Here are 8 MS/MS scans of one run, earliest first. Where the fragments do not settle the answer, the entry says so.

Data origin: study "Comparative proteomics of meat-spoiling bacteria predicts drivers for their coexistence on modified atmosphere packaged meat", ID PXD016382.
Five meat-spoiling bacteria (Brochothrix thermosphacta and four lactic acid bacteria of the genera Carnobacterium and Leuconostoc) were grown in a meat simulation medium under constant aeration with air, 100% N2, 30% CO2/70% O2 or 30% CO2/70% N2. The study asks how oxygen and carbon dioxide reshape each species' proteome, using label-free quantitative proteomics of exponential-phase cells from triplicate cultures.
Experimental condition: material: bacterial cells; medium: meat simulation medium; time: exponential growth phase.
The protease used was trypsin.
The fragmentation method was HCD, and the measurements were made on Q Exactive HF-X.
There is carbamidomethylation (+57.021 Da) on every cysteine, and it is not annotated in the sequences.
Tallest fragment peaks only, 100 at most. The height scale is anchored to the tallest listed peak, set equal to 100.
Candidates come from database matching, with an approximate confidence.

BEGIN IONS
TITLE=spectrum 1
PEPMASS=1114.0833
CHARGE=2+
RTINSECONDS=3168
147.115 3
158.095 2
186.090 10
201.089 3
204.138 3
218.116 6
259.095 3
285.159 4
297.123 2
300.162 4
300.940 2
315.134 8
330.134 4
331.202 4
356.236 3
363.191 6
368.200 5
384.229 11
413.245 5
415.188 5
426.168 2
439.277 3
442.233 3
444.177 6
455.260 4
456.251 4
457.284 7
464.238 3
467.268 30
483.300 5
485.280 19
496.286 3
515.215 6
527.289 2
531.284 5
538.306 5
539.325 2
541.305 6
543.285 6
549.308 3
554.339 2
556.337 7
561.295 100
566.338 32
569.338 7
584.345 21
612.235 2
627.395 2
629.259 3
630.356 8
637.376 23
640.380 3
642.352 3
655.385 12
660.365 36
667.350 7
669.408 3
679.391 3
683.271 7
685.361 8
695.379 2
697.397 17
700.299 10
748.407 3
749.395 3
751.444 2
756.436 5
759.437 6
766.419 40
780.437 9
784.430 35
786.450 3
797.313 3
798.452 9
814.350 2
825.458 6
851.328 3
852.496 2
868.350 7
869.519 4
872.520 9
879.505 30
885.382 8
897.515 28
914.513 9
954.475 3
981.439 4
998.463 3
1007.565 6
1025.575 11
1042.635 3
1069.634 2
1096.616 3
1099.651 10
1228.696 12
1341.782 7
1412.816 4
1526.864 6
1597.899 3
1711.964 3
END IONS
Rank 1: NAEEANANAIEGGILVVPTTDK isolated at M+1 (almost certain)
Molecular formula: C94H156N26O36; Species: Carnobacterium maltaromaticum; Order not shown by the fragments: N1-A2, G13-I14, T20-D21
Annotated peaks:
561.295 → y(5)
660.365 → y(6)
1228.696 → y(12)
186.090 → b(2)
700.299 → b(7)
1099.651 → y(11)
872.520 → y(8)
885.382 → b(9)
315.134 → b(3)
1341.782 → y(13)
683.271 → b(7)-17
868.350 → b(9)-17
543.285 → y(5)-18
444.177 → b(4)
759.437 → y(7)
1526.864 → y(15)
363.191 → y(3)
515.215 → b(5)
415.188 → internal PTTD
1412.816 → y(14)
300.162 → internal IEG
330.134 → internal AEE
981.439 → b(10)-17
629.259 → b(6)
642.352 → y(6)-18
1042.635 → y(10)
147.115 → y(1)
1597.899 → y(16)
797.313 → b(8)-17
464.238 → y(4)
998.463 → b(10)
158.095 → a(2)
814.350 → b(8)
297.123 → b(3)-18
612.235 → b(6)-17
426.168 → b(4)-18

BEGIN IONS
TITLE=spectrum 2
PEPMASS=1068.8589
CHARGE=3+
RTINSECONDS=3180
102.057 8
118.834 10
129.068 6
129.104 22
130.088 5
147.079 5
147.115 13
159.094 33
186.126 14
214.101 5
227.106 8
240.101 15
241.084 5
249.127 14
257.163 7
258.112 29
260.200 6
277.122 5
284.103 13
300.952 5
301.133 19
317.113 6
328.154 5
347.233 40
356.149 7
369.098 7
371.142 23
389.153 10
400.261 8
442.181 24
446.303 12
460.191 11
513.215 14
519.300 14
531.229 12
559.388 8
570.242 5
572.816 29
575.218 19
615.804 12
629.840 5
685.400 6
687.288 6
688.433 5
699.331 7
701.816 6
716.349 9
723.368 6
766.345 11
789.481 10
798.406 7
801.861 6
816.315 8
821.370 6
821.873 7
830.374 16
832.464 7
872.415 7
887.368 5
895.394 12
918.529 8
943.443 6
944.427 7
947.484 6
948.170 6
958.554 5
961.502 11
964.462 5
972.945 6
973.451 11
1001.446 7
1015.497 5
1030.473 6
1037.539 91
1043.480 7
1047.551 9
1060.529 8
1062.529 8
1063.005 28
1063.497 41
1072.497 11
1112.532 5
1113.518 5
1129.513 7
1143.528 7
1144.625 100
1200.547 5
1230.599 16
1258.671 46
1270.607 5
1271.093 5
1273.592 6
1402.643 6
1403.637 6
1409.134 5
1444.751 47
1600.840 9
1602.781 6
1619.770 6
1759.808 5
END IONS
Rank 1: EQMAAGKPETTEEEAGVWNPEETELVSLK isolated at M+2 (almost certain)
Molecular formula: C137H216N34O52S; Species: Carnobacterium maltaromaticum; Order not shown by the fragments: E1-Q2, G6-K7, P8-E12, P20-E21
Annotated peaks:
1144.625 → y(10)
1444.751 → y(12)
1258.671 → y(11)
347.233 → y(3)
159.094 → W immonium
572.816 → y(10)^2+
258.112 → b(2)
442.181 → b(4)-18
371.142 → b(3)-18
129.104 → y(1)-18
301.133 → internal WN
830.374 → b(16)^2+
240.101 → b(2)-18
513.215 → b(5)-18
186.126 → internal GK
147.115 → y(1)
446.303 → y(4)
531.229 → b(5)
766.345 → b(14)^2+
460.191 → b(4)
973.451 → b(18)^2+ 13C
389.153 → b(3)
789.481 → y(7)
1600.840 → y(14)
716.349 → b(7)
227.106 → internal PE
559.388 → y(5)
102.057 → a(1)
918.529 → y(8)
821.873 → b(16)-18^2+ 13C
699.331 → internal PEETEL
356.149 → internal PEE
257.163 → internal AGK
801.861 → b(15)^2+
701.816 → b(13)^2+
821.370 → b(16)-18^2+
687.288 → internal PETTEE
129.068 → internal AG
1403.637 → b(13) 13C
260.200 → y(2)
1402.643 → b(13)
972.945 → b(18)^2+
1273.592 → b(12)
328.154 → internal PET
629.840 → y(11)^2+
130.088 → y(1)-17
241.084 → b(2)-17
688.433 → y(6)
570.242 → b(6)-18

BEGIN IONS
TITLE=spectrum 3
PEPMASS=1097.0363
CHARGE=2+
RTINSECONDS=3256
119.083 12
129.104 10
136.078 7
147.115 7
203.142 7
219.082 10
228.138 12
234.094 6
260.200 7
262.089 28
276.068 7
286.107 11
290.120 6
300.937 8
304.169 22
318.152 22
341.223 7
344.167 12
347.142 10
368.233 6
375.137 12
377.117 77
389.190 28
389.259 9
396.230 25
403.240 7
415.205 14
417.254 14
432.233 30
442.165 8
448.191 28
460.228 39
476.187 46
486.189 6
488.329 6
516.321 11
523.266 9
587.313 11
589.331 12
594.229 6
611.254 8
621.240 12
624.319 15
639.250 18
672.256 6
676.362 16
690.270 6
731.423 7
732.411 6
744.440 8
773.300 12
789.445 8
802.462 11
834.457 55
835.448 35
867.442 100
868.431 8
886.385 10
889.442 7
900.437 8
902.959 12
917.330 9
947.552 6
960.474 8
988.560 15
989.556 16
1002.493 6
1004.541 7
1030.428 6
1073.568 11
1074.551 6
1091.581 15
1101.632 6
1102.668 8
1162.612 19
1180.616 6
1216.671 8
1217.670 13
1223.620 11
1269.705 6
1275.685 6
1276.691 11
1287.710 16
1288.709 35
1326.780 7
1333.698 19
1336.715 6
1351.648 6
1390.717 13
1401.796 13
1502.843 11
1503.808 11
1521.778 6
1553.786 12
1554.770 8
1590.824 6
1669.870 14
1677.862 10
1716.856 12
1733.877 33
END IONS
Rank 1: TCDVYYDIASSQLSKEELA isolated at M+1 (highly likely)
Molecular formula: C94H146N22O36S; Species: Carnobacterium maltaromaticum; Order not shown by the fragments: T1-C2, S11-Q12, K15-E17, L18-A19
Annotated peaks:
377.117 → b(3)
476.187 → b(4)
448.191 → a(4)
262.089 → b(2)
1162.612 → y(11)
639.250 → b(5)
676.362 → y(6)
1091.581 → y(10)
1390.717 → y(13)
1716.856 → y(15)
375.137 → internal CDV
621.240 → b(5)-18
589.331 → y(5)
1553.786 → y(14)
1073.568 → y(10)-18
1276.691 → y(12) 13C
917.330 → b(7)
611.254 → a(5)
442.165 → internal YYD
789.445 → y(7)
136.078 → Y immonium
1004.541 → y(9)
203.142 → y(2)
1030.428 → b(8)
1074.551 → y(10)-17
1275.685 → y(12)
234.094 → a(2)

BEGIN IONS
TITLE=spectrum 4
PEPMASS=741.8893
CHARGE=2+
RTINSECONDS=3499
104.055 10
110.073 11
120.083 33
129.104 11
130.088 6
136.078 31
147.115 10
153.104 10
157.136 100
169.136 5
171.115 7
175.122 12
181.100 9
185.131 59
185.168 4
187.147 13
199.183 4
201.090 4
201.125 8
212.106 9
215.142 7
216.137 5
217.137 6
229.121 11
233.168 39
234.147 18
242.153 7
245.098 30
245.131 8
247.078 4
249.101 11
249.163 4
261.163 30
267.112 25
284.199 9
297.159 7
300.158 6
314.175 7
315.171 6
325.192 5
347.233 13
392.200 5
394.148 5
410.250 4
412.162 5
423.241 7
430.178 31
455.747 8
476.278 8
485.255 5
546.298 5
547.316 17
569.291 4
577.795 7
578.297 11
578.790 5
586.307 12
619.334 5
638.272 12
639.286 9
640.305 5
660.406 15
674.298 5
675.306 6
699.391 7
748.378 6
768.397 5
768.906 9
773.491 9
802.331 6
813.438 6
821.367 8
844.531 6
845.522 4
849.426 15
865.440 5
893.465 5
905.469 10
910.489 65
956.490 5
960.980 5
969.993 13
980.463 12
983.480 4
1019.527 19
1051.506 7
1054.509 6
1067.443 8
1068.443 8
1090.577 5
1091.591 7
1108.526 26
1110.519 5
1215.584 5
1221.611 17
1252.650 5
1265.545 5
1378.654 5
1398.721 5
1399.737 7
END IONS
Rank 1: FIIGAMTEEAMLR isolated at M+1 (almost certain)
Molecular formula: C65H108N16O19S2; Species: Carnobacterium maltaromaticum; Order not shown by the fragments: F1-I2, E9-L12
Annotated peaks:
233.168 → a(2)
120.083 → F immonium
261.163 → b(2)
1108.526 → y(10)
1221.611 → y(11)
849.426 → y(7)
980.463 → y(8)
175.122 → y(1)
104.055 → M immonium
1051.506 → y(9)
748.378 → y(6)
619.334 → y(5)

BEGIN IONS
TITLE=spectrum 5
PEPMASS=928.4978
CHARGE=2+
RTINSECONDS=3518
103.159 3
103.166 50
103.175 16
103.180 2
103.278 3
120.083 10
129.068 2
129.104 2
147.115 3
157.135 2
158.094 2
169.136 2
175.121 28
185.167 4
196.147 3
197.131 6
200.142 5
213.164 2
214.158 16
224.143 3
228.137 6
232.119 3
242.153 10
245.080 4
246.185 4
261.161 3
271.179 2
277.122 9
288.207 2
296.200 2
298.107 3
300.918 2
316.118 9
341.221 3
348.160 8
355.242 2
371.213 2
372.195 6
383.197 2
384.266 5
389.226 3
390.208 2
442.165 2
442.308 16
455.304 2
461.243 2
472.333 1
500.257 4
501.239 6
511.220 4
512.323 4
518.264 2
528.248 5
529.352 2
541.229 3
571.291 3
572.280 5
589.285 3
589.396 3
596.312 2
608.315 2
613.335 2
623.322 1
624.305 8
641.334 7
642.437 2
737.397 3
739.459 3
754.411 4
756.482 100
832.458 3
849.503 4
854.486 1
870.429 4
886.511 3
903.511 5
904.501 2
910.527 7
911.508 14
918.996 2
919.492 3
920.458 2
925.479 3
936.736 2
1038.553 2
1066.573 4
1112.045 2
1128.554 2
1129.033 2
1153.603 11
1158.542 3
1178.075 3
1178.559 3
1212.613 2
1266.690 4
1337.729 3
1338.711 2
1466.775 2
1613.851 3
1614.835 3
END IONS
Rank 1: QIFEAISYANEFPVVK isolated at M+1 (almost certain)
Molecular formula: C88H131N19O25; Species: Carnobacterium maltaromaticum; Order not shown by the fragments: Q1-I2, A9-F12, P13-V14
Annotated peaks:
442.308 → y(4)
214.158 → a(2)
1153.603 → y(10)
120.083 → F immonium
242.153 → b(2)
348.160 → internal FEA
372.195 → b(3)-17
501.239 → b(4)-17
903.511 → y(8)
572.280 → b(5)-17
1266.690 → y(11)
500.257 → b(4)-18
246.185 → y(2)
1066.573 → y(9)
919.492 → prec-17^2+
224.143 → b(2)-18
147.115 → y(1)
1337.729 → y(12)
389.226 → b(3)
1613.851 → y(14)
571.291 → b(5)-18
918.996 → prec-18^2+
371.213 → b(3)-18
518.264 → b(4)
129.104 → y(1)-18
296.200 → internal PVV
461.243 → internal IFEA
390.208 → internal IFE
1466.775 → y(13)

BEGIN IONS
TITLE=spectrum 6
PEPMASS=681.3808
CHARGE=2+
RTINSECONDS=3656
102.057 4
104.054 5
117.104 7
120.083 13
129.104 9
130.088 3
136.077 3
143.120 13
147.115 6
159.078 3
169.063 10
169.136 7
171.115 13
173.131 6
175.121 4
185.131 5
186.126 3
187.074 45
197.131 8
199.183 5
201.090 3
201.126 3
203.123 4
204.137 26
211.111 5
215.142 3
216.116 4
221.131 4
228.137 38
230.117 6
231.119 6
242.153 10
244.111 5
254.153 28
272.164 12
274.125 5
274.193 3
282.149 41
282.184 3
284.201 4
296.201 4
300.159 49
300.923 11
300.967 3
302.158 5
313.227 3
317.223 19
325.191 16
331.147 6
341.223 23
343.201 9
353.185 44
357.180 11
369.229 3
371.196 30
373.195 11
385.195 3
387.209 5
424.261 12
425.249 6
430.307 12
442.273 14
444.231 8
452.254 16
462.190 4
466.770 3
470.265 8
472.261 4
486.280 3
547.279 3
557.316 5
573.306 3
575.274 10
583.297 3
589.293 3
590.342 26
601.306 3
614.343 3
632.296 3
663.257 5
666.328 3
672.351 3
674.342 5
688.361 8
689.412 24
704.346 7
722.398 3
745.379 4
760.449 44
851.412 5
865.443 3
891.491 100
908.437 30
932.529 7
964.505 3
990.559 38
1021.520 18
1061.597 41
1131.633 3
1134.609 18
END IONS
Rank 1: EGIAVMAVCLLGK isolated at M+1 (almost certain)
Molecular formula: C59H105N15O17S2; Species: Carnobacterium maltaromaticum; Order not shown by the fragments: E1-G2
Annotated peaks:
891.491 → y(8)
300.159 → b(3)
187.074 → b(2)
760.449 → y(7)
353.185 → b(4)-18
1061.597 → y(10)
282.149 → b(3)-18
990.559 → y(9)
371.196 → b(4)
204.137 → y(2)
590.342 → y(5)
689.412 → y(6)
341.223 → internal GIAV
317.223 → y(3)
452.254 → b(5)-18
442.273 → a(5)
171.115 → internal GI
143.120 → internal GI-28
272.164 → a(3)
430.307 → y(4)
373.195 → internal VCL
242.153 → internal GIA
169.063 → b(2)-18
343.201 → a(4)
129.104 → y(1)-18
470.265 → b(5)
444.231 → internal AVCL
147.115 → y(1)
331.147 → internal AVC
231.119 → internal VM
387.209 → internal CLL
185.131 → internal IA
302.158 → internal AVM
274.125 → internal CL
104.054 → M immonium
102.057 → a(1)
462.190 → internal MAVC
284.201 → internal IAV
203.123 → internal VM-28
583.297 → b(6)-18
186.126 → y(2)-18
130.088 → y(1)-17
672.351 → b(7)
159.078 → a(2)
601.306 → b(6)
486.280 → internal VCLL

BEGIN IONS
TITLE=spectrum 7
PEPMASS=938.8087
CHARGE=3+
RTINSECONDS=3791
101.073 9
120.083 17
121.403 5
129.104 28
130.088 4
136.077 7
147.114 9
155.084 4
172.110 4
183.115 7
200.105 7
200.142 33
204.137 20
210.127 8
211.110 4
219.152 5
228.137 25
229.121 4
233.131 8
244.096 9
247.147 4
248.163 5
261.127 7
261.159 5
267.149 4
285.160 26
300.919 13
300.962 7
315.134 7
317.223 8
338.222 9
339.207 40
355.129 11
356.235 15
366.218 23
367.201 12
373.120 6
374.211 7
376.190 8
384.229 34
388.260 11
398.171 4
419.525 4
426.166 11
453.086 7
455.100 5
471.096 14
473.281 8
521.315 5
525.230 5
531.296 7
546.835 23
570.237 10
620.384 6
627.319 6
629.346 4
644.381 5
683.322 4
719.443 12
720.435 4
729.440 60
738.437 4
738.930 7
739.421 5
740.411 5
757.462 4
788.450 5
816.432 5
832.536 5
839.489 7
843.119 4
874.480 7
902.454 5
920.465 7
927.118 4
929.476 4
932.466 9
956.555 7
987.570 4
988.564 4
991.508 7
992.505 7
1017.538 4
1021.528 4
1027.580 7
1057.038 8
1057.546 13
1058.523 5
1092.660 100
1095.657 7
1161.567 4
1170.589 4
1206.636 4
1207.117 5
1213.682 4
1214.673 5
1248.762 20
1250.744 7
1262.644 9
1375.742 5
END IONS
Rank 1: FVEIQGTGEEATFSAEELNQMLALGK isolated at M+2 (more likely than not); alternatively FVEIQGTGEEATFSAEELN[Deamidated]QMLALGK isolated at M+1 (less likely)
Annotated peaks (first sequence):
129.104 → y(1)-18
204.137 → y(2)
120.083 → F immonium
388.260 → y(4)
147.114 → y(1)
101.073 → Q immonium
932.466 → prec-17^3+
376.190 → b(3)
317.223 → y(3)
874.480 → y(8)
219.152 → a(2)
247.147 → b(2)
130.088 → y(1)-17
1161.567 → b(11)
987.570 → y(9)

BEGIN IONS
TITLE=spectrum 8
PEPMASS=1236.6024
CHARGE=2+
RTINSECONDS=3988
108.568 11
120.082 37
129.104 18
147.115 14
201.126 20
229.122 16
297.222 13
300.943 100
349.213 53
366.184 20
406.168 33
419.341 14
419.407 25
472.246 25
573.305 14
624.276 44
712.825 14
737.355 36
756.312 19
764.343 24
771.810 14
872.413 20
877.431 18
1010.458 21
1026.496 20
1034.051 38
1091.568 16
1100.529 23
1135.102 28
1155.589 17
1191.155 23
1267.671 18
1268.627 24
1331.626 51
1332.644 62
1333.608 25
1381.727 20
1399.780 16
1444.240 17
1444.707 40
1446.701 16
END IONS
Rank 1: AFFEEIMSAIGTM[Oxidation]DNTSFITTK isolated at M+2 (highly likely)
Molecular formula: C109H168N24O37S2; Species: Carnobacterium maltaromaticum; Order not shown by the fragments: A1-F3, M7-A9, G11-M13, D14-I19
Annotated peaks:
349.213 → y(3)
1331.626 → y(12)
624.276 → b(5)
1444.707 → y(13)
120.082 → F immonium
737.355 → b(6)
1026.496 → y(9)
366.184 → b(3)
129.104 → y(1)-18
147.115 → y(1)